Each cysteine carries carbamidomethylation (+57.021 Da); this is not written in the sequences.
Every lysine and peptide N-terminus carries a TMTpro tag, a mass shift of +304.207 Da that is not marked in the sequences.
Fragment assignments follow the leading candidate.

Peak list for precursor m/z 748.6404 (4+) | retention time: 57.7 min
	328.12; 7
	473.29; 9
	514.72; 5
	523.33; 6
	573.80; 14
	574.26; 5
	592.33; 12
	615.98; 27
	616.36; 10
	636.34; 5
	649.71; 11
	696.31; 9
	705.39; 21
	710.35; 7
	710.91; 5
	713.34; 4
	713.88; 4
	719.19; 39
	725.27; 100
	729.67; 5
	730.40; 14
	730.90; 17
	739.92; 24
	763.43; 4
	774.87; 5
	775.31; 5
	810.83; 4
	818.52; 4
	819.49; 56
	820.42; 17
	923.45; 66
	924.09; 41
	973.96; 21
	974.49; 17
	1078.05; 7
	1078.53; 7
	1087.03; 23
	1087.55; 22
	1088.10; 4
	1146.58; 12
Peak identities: 473.29 y5++; 710.35 y9++; 774.87 y10++ +E; 923.45 y13++ +PEA; 615.98 y13+++; 973.96 y14++ +T; 649.71 y14+++; 1087.03 y16++ +PE; 725.27 y16+++; 592.33 b3 +SEA; 705.39 b4 +L; 819.49 b5 +N; 1146.58 b8 +PET; 573.80 b8++; 1078.05 y16-H2O++; 719.19 y16-H2O+++; 574.26 b3-H2O; 713.34 b11-H2O++; 820.42 b5 iso1
Putative peptide: SEALNPETPEAESEEEPIKQR
Confidence: 90%
Next best: none close
Mods: only the fixed ones
Chemical formula: C115[13C]14H209N29[15N]4O47
Mass error: -0.2 ppm
Matched intensity: 68%
Protein: Xaa-Pro aminopeptidase (KY5_3975, A0A291QC02)
Location: 2-22
Protein's organism: Streptomyces formicae
Neutral mass: 2990.532 Da
Order not fixed by the main ion series: S1-A3, P6-E7, P9-A11, S13-E16, P17-R21

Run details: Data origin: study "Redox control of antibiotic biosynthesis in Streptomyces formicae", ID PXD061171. Species sampled: Streptomyces formicae. The sample: material: whole-cell biomass; medium: SFM agar; time: 5 days growth. The proteins had been digested by trypsin. Spectra were acquired by CID fragmentation; the instrument was Orbitrap Eclipse. Fragment masses are of low resolution, good to about 0.5 m/z.